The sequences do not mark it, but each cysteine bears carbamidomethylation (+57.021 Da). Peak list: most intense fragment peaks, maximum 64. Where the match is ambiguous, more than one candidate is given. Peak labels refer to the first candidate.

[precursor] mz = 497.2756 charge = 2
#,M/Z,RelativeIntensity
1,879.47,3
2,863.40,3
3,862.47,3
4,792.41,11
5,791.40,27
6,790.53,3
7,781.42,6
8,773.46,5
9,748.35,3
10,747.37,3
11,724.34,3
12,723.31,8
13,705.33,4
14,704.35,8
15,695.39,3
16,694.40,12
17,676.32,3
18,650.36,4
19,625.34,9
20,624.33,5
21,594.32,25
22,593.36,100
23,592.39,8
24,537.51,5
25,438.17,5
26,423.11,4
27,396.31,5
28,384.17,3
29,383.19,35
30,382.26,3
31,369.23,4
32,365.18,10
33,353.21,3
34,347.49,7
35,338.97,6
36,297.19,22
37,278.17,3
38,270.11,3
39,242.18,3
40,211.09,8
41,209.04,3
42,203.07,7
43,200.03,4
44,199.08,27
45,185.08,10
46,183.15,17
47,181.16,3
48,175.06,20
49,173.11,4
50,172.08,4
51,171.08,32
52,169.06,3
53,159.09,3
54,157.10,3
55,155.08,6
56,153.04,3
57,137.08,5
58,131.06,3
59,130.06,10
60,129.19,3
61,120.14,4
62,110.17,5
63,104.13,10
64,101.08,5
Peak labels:
a2: 175.06
y1 or b2-H2O: 185.08
b2: 203.07
y5^2: 297.19
y3-H2O: 365.18
y3: 383.19
y3+i: 384.17
y5: 593.36
y5+i: 594.32
y6-H2O: 676.32
y6: 694.40
y6+i: 695.39
y7-H2O: 773.46
a8: 781.42
y7: 791.40
y7+i: 792.41
y8: 862.47
Rank 1: MAPTPIPTR[Label:13C(6)15N(4)]
Conf.: very high
Other contenders: none in contention
Monoisotopic mass: 992.5353 Da; Intensity explained: 52%; Bonds covered: 5 of 8; Precursor neutral mass: 992.537 Da; Order not fixed by the main ion series: P5-I6, P7-R9

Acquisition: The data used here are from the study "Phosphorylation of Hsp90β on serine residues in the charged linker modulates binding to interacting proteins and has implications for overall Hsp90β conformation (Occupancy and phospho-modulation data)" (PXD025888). The sample under study is from Homo sapiens. Spectra from Orbitrap Fusion. Fragments were measured at unit resolution, so match them within 0.5 m/z.